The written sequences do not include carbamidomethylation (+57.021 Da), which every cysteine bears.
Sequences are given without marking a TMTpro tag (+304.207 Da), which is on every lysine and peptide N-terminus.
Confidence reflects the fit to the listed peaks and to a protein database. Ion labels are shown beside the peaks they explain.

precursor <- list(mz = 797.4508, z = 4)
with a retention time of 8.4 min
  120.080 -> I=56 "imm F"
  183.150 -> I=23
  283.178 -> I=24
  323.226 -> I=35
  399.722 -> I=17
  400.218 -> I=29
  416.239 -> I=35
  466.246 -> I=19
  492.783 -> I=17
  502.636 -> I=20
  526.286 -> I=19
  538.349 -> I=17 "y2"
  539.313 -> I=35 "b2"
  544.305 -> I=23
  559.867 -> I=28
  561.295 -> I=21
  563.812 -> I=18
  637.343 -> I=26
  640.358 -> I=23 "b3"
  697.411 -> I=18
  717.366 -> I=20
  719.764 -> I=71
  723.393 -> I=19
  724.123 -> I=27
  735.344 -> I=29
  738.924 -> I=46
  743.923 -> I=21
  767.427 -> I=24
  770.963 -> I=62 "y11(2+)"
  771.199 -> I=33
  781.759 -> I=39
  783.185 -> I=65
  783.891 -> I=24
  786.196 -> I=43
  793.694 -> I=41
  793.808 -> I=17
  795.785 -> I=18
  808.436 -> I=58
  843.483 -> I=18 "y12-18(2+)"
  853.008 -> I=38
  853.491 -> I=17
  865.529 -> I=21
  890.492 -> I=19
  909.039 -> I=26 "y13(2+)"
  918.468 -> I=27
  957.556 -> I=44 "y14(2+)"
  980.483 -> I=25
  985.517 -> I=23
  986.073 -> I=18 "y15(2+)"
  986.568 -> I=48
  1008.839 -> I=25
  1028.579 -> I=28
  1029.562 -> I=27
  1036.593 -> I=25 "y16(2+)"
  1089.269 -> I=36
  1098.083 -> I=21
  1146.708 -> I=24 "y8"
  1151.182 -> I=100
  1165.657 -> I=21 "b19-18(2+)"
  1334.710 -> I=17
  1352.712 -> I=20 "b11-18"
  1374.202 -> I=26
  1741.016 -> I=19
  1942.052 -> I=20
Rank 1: FSTFAGSITGPLYTHRPPITISSK
Confidence: very likely, 90%
Modifications: only the fixed ones
Molecular formula: C135[13C]14H234N32[15N]4O40
Theoretical neutral mass: 3185.7734 Da
Mass error: +0.2 ppm
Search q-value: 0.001
Protein match: Neurofilament medium polypeptide (NEFM, P07197)
Position in protein: 412-435
Species: Homo sapiens
Order not shown by the fragments: F1-S2, F4-I8, L12-Y13, T14-R16, P17-S22, S23-K24

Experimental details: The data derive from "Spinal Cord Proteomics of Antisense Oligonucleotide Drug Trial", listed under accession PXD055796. The sample derives from Homo sapiens. Sample conditions: run type: fraction series; material: spinal cord tissue; extract: high-pH reversed-phase peptide fraction; fraction: 56. Proteins were cut into peptides with trypsin. Instrument = Orbitrap Astral; fragmentation = HCD.